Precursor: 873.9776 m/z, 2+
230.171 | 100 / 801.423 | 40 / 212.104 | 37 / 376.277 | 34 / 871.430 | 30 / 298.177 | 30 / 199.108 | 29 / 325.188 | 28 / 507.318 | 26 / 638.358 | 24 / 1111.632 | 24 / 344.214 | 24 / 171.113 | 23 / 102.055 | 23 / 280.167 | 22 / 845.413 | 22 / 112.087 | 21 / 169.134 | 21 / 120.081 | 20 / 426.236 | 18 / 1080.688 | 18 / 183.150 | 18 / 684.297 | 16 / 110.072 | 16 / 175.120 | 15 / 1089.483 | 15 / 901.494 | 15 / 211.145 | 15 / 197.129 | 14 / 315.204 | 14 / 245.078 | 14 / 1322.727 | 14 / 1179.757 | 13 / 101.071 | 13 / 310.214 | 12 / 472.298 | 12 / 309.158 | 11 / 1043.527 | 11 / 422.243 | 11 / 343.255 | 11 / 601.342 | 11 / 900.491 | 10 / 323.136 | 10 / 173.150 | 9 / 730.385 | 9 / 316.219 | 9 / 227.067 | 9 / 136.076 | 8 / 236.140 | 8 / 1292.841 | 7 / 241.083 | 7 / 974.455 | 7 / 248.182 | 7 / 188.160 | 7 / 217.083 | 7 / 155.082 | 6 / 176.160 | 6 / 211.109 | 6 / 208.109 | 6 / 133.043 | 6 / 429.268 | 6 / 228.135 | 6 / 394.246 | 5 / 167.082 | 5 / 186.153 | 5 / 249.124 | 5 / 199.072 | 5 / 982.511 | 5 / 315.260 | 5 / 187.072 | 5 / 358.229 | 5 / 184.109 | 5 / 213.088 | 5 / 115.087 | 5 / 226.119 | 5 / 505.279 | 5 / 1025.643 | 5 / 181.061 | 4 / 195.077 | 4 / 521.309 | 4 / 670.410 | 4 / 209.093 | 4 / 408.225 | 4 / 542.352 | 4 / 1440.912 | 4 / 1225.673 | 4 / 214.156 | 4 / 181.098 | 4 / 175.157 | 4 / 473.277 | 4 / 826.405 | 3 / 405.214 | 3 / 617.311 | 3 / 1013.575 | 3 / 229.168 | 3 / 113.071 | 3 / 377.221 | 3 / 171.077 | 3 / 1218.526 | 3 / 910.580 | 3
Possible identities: {"TPVQPNPIVYMMK(tmt)": 0.99}
Precursor error: -0.3 ppm | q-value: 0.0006 | Species: Homo sapiens | Neutral mass: 1745.941 Da
Fragment ions: [(230.171, "whole tag"), (801.423, "y4+"), (376.277, "y1+"), (298.177, "b3+"), (199.108, "b2+"), (325.188, "internal PVQ"), (507.318, "y2+"), (638.358, "y3+"), (171.113, "a2+"), (280.167, "b3-H2O+"), (426.236, "b4+"), (101.071, "immonium Q"), (310.214, "internal PIV"), (309.158, "internal PNP"), (422.243, "internal PVQP"), (900.491, "y5+"), (136.076, "immonium Y"), (505.279, "b5-H2O+"), (521.309, "internal PNPIV"), (408.225, "b4-H2O+"), (181.098, "b2-H2O+"), (473.277, "internal PIVY"), (1013.575, "y6+")]

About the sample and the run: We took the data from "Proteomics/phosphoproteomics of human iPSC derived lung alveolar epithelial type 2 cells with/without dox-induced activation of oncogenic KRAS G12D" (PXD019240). The sample under study is from Homo sapiens. Sample details: strain: iPSC line with NKX2-1 GFP and SFTPC tdTomato reporters; material: iPSC-derived alveolar epithelial type 2 cells; genotype: doxycycline-inducible KRAS G12D in AAVS1; extract: whole proteome; tmt mix: doxycycline vs vehicle. Digestion: trypsin. Acquisition instrument: Q Exactive HF-X. These are deconvoluted peaks, so an ion of higher charge, the precursor included, can appear at its 1+ m/z.